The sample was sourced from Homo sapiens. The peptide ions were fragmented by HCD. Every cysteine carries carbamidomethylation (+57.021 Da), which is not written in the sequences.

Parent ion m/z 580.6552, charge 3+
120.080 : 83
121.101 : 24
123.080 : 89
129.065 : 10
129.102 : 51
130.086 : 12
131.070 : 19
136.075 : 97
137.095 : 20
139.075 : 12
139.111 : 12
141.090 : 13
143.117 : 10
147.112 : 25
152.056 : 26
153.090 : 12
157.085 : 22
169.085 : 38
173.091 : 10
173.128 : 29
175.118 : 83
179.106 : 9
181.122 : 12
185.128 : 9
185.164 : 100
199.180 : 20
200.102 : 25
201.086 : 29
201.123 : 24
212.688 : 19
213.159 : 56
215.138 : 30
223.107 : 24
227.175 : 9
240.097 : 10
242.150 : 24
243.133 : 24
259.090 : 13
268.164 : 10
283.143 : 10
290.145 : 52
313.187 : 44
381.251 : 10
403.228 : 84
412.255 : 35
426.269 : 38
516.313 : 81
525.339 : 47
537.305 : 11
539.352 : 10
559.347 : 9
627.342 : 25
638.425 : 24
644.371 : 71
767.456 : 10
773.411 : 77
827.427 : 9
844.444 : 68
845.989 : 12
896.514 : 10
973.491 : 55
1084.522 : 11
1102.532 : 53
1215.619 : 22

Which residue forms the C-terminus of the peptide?
Arginine (R).

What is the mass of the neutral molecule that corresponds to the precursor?
By the relation M = (m/z − 1.00728) × 3, M is 1738.944 Da.

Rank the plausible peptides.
{"VLAGALLEEAEQLLDR": "99%"}

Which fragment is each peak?
- 129.065: int(AG)
- 173.091: int(EA-CO)
- 175.118: y1+
- 185.128: int(LA)
- 185.164: a2+
- 199.180: int(LL-CO)
- 200.102: int(AGA)
- 201.086: int(EA)
- 213.159: b2+
- 215.138: int(LE-CO)
- 227.175: int(LL)
- 242.150: int(QL)
- 243.133: int(LE)
- 259.090: int(EE)
- 290.145: y2+
- 313.187: int(LAGA)
- 403.228: y3+
- 412.255: b5+
- 516.313: y4+
- 525.339: b6+
- 627.342: y5-NH3+
- 638.425: b7+
- 644.371: y5+
- 767.456: b8+
- 773.411: y6+
- 827.427: y7-NH3+
- 844.444: y7+
- 896.514: b9+
- 973.491: y8+
- 1084.522: y9-H2O+
- 1102.532: y9+
- 1215.619: y10+

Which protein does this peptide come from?
T-complex protein 1 subunit epsilon (CCT5, P48643), residues 111 to 126.

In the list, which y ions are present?
y1, y2, y3, y4, y5, y6, y7, y8, y9 and y10.